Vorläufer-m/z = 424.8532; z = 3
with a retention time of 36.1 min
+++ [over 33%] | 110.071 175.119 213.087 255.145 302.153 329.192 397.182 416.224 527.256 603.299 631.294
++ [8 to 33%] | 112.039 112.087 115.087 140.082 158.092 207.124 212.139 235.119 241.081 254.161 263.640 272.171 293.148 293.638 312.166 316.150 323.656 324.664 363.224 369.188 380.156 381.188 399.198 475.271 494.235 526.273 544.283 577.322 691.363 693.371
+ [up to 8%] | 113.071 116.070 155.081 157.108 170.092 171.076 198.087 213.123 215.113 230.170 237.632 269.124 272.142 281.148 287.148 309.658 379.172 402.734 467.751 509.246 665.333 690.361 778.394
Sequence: [Acetyl]-S[Phospho]ERPHQSGPR
Probability correct: 99%
Modifications: acetylation on the N-terminus and phosphorylation on S1
Calculated mass: 1271.5408 Da
Intensity explained: 60%
Cleavages seen: 7 of 9
Protein match: Uncharacterized protein (CHLRE_14g612250v5, A0A2K3CXB9)
Measured neutral mass: 1271.538 Da
Labelled peaks:
- y1, 175.119
- y2, 272.171
- y3, 329.192
- y4, 416.224
- y5, 544.283
- y7, 778.394
- y8++, 467.751
- y1-H2O, 157.108
- y1-NH3, 158.092
- y2-H2O, 254.161
- y2-NH3, 255.145
- y3-NH3, 312.166
- y4-NH3, 399.198
- y5-H2O, 526.273
- y5-NH3, 527.256
- y5-H2O++, 263.640
- y7-NH3++, 381.188
- b2-H3PO4, 241.081
- b3-H3PO4, 397.182
- b4-H3PO4, 494.235
- b5-H3PO4, 631.294
- b5-H3PO4++, 316.150
- int. GP, 155.081
- int. PH-CO, 207.124
- int. PH, 235.119
- Imm-H, 110.071
- Imm-R-NH3, 112.087

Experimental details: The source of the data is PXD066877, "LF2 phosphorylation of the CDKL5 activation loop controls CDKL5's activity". The sample derives from Chlamydomonas reinhardtii. Conditions of this sample: method: TMT 6-plex, Q Exactive Plus. Digestion: trypsin. Fragmentation = HCD.